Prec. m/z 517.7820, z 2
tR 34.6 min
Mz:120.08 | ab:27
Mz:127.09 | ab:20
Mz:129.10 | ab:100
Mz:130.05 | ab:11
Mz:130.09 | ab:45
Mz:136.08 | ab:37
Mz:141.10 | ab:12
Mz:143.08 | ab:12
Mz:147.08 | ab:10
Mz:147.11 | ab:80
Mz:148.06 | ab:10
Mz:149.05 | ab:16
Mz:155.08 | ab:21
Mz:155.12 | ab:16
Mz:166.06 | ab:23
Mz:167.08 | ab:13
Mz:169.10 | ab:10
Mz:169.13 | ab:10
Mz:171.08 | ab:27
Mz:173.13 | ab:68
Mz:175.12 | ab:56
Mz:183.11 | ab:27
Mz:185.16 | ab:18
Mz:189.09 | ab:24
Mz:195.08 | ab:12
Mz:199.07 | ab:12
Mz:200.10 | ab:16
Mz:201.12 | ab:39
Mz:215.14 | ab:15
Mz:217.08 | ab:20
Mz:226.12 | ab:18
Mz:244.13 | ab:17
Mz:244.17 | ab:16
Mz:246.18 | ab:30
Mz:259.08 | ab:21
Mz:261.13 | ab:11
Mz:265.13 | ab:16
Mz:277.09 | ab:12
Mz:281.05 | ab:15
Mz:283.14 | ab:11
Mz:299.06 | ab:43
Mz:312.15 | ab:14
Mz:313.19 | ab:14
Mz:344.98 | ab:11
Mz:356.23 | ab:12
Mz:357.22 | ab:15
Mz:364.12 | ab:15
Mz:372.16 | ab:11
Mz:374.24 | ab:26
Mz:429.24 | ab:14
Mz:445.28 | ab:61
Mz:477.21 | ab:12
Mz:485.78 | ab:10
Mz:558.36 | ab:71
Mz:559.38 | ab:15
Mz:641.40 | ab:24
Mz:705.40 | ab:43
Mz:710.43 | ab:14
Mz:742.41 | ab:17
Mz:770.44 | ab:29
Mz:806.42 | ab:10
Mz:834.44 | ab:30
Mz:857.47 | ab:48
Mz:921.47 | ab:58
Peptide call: LSEM[Oxidation]LAQVK (99%)
Monoisotopic mass: 1033.5478 Da
Error: +1.6 ppm
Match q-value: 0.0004
Protein: P24 complex component (EMP24, A0ABP0CB54)
What each peak is:
147.11	y1
246.18	y2
374.24	y3
445.28	y4
558.36	y5
705.40	y6
834.44	y7
921.47	y8
201.12	b2
477.21	b4
129.10	y1-H2O
130.09	y1-NH3
356.23	y3-H2O
357.22	y3-NH3
641.40	y6-CH4SO
770.44	y7-CH4SO
857.47	y8-CH4SO
183.11	b2-H2O
312.15	b3-H2O
173.13	a2
485.78	prec-CH4SO²⁺
313.19	internal-LAQ
364.12	internal-SEM[Oxidation]

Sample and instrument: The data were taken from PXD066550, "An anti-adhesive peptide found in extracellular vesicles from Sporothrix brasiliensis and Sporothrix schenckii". Origin (species): Sporothrix sp. The peptides come from proteins digested with trypsin. How were the spectra acquired? On Orbitrap Exploris 480, using HCD.